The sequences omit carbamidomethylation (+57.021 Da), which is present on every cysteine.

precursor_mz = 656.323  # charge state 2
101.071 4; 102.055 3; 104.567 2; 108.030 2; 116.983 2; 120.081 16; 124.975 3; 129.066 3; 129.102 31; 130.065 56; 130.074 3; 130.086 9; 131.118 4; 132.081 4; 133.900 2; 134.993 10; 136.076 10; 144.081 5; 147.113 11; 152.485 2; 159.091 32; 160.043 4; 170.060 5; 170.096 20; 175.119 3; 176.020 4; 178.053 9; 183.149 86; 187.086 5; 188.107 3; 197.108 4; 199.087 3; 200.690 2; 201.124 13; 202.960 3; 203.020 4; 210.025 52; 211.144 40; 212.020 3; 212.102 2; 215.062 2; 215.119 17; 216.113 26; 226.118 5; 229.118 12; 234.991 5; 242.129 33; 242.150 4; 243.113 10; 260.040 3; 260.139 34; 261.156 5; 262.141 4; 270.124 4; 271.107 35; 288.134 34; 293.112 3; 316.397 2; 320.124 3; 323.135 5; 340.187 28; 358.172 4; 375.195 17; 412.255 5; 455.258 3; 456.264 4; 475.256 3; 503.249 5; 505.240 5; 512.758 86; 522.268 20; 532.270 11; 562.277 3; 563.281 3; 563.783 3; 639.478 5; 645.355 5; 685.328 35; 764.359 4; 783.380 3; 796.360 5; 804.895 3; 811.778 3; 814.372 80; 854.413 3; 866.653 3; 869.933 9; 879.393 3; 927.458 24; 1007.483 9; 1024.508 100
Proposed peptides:
#1 WTPIQ[Deamidated]YFNNK, medium, 75%
#2 WTPIEYFNNK, very low, 20%
Measured neutral mass: 1310.631 Da
Ion assignments for the first candidate:
immonium F 120.081
y1-H2O 129.102
y1-NH3 130.086
immonium Y 136.076
y1 147.113
immonium W 159.091
int PI-CO 183.149
int PI 211.144
a2 260.139
y2 261.156
b2-H2O 270.124
b2 288.134
int Q[Deamidated]Y 293.112
int PIQ[Deamidated] 340.187
y3-NH3 358.172
y3 375.195
int PIQ[Deamidated]Y 503.249
y4-NH3 505.240
y8 2+ 512.758
y4 522.268
y9 2+ 563.281
y9 2+ M+1 563.783
y5 685.328
int PIQ[Deamidated]YFN 764.359
y6 814.372
y7 927.458
y8-NH3 1007.483
y8 1024.508

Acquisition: Species: Homo sapiens. Recorded for this sample: strain: HUVEC; material: endothelial cell lysate immunoprecipitate; genotype: wild-type p130Cas overexpression; treatment: VEGF; time: 30 min; extract: p130Cas IP; method: nanoLC-MS/MS Q Exactive, label-free DDA. Peptides were produced with trypsin as the protease. Peptides were fragmented with HCD.